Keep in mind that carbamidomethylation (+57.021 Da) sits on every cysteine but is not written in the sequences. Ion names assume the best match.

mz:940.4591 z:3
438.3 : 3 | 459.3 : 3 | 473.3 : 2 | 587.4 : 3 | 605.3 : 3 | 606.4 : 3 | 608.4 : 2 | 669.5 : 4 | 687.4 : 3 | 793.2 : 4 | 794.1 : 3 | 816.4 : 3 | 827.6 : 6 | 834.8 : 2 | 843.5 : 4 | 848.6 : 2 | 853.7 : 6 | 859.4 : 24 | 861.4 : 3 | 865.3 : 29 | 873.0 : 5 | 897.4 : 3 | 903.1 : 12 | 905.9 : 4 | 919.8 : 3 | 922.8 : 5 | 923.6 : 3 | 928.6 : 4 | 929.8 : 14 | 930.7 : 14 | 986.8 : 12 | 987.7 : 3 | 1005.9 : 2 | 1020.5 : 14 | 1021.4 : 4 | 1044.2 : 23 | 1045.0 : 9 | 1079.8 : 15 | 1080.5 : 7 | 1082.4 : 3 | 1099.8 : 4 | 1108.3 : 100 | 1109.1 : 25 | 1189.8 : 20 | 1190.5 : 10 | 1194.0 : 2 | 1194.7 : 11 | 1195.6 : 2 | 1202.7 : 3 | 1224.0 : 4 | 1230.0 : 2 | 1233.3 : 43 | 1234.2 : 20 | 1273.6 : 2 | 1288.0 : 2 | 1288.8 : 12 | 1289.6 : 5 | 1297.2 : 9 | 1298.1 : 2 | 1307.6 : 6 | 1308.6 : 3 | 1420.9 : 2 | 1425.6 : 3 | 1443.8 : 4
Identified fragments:
ion	m/z
b5-H2O	587.4
b5	605.3
y7	827.6
b8	848.6
b15++	861.4
y23+++	865.3
y15++	873.0
y24+++	903.1
y8	928.6
y16++	929.8
y17++	986.8
y18++	1044.2
y19++	1079.8
y10-H2O	1080.5
y20++	1108.3
y21++	1189.8
y22++	1233.3
y23++	1297.2
Putative IDs:
- ILQSYGADINCLDEEGLTPLHYAAR - firm, 99%
Modified residues: only the fixed ones
Molecular formula: C123H191N33O41S
Calculated monoisotopic mass: 2818.3596 Da
Backbone bonds with an ion: 13 of 24
Protein match: Transient receptor potential cation channel subfamily A member 1-like protein (CGI_10007550, K1R2D3)
Organism: Magallana gigas

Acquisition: The origin of the sample is Magallana gigas. Recorded for this sample: material: gill mitochondria; extract: phosphoprotein-enriched mitochondrial proteins. The peptides result from digestion with trypsin. MS2 resolution: low (0.5 m/z tolerance).